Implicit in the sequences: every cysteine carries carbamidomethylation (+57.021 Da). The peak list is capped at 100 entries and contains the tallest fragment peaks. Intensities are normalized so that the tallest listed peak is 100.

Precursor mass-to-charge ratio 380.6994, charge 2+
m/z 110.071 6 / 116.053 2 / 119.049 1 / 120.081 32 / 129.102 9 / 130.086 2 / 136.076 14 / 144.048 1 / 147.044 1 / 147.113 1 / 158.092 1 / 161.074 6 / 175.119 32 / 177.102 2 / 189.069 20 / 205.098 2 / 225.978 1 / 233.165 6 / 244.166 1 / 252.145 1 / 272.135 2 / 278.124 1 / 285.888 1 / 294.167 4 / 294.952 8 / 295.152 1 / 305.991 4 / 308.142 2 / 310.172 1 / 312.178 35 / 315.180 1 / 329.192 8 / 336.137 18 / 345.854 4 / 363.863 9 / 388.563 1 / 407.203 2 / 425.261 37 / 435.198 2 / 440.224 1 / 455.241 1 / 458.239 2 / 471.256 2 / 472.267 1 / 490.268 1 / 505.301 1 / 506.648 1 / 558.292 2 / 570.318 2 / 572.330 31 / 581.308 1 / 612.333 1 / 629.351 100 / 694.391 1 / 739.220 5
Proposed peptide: MGFIHR
Est. probability: 0.98
Elemental formula: C34H53N11O7S | Calculated mass: 759.3850 Da | Precursor mass error: -1.0 ppm | Bonds covered: 5 of 5
Interpreted peaks:
175.119	y1
312.178	y2
425.261	y3
572.330	y4
629.351	y5
315.180	y5 2+
189.069	b2
336.137	b3
158.092	y1-NH3
294.167	y2-H2O
295.152	y2-NH3
161.074	a2
308.142	a3
177.102	int(GF-CO)
205.098	int(GF)
455.241	int(GFIH)
110.071	H immonium
120.081	F immonium

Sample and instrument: Organism: Homo sapiens. Cleavage enzyme: trypsin. Dissociation method: HCD.